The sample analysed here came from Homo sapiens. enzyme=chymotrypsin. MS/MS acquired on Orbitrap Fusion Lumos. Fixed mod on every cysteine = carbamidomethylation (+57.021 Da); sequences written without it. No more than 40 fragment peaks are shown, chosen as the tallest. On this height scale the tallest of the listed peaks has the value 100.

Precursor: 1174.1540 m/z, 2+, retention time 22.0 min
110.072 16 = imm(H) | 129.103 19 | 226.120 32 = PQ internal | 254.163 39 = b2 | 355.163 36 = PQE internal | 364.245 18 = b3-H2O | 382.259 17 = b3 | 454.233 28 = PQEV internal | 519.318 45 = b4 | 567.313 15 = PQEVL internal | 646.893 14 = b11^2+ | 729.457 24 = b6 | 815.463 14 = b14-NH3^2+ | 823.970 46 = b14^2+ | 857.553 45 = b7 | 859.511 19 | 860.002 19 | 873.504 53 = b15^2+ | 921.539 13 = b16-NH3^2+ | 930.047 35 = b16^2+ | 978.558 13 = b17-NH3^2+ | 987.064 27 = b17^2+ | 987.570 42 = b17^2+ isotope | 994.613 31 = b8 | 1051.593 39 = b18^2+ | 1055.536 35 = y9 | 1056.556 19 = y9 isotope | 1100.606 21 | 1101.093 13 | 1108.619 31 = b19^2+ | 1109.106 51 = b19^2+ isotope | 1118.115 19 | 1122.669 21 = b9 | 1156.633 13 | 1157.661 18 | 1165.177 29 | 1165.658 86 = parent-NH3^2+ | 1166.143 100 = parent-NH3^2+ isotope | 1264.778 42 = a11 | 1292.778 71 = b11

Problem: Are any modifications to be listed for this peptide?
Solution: The answer is no.

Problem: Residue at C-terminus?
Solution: Leucine or isoleucine, written L/I.

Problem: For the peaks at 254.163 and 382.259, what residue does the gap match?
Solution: The step is 128.096; lysine (K) has residue mass 128.095 and matches it.

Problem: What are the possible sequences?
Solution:
1. RPKHPIKHQGLPQEVLNENL (99%)

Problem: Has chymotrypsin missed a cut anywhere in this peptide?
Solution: It contains 1, located after L16.